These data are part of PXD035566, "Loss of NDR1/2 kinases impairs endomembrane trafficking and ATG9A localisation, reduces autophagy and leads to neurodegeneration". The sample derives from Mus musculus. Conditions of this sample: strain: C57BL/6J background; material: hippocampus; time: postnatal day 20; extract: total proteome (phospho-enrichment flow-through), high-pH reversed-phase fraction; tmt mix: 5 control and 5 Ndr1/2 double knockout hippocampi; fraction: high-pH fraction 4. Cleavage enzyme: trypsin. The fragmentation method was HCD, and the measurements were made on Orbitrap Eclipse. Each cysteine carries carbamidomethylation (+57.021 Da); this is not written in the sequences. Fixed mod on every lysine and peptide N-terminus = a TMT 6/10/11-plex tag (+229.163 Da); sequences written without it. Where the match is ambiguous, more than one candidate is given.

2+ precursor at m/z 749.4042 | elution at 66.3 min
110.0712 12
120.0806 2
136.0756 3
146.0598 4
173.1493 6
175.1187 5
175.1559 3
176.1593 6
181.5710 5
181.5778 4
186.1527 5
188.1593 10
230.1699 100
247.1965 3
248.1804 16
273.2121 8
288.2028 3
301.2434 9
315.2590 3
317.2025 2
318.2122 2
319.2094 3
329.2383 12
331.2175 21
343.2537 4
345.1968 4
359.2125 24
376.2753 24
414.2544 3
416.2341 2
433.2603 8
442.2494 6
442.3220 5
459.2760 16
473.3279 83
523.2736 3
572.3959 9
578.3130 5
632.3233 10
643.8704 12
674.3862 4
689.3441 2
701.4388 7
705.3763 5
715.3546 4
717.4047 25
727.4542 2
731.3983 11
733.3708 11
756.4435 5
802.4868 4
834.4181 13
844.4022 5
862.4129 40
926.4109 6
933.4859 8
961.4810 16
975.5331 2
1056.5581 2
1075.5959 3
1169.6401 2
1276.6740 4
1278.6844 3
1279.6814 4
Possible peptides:
#1 EM(+15.99)W(+3.99)TEVPK | fairly confident
Modifications: oxidation on M2 and oxidation to kynurenine on W3 | Molecular formula: C61[13C]8H110N12[15N]2O20S | Mass error: -0.8 ppm | Intensity explained: 60% | Bond coverage: 6 of 7 | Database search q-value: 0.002 | Observed mass: 1496.794 Da
Fragment assignments:
| m/z | ion |
|---|---|
| 230.17 | intact tag |
| 331.22 | a1 |
| 359.21 | b1 |
| 376.28 | y1 |
| 442.25 | b2-CH4SO |
| 473.33 | y2 |
| 572.40 | y3 |
| 632.32 | b3-CH4SO |
| 701.44 | y4 |
| 717.40 | precursor-CH4SO(2+) |
| 733.37 | b4-CH4SO |
| 802.49 | y5 |
| 862.41 | b5-CH4SO |
| 926.41 | b5 |
| 961.48 | b6-CH4SO |
| 975.53 | y6-NH3 |
| 1075.60 | y7-CH4SO |